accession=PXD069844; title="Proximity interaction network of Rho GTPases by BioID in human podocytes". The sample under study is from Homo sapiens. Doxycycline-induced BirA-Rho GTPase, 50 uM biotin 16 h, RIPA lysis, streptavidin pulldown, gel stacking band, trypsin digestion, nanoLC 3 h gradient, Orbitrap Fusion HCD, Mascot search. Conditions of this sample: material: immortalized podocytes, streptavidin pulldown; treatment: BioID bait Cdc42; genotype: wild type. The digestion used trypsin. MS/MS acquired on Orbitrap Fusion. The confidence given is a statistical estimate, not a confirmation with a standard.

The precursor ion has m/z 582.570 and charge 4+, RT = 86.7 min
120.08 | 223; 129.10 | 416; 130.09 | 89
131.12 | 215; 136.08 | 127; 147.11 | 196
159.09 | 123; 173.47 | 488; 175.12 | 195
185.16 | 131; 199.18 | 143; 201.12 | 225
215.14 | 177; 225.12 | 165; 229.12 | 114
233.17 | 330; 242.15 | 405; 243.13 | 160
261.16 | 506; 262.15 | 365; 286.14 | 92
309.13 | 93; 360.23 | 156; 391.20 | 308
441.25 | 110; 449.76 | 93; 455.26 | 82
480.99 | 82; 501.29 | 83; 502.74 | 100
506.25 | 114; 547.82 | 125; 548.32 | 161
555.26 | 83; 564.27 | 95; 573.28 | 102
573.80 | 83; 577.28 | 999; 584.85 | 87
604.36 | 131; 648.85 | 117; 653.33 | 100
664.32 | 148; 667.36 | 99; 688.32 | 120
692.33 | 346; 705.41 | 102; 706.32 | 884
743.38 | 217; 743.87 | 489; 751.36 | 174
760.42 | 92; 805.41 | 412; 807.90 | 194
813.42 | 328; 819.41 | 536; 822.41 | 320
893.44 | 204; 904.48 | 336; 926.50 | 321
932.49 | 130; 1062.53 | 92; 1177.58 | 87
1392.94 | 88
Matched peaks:
175.12	y1 +R
751.36	y6
893.44	y8 +AA
129.10	b2++ +KK
547.82	b11++
604.36	b12++ +I
548.32	b11++ M+1
Candidate sequences: {"KKPAGPSVSELIVQAASSSK[Carboxymethyl]ER": "outside chance, 35%"}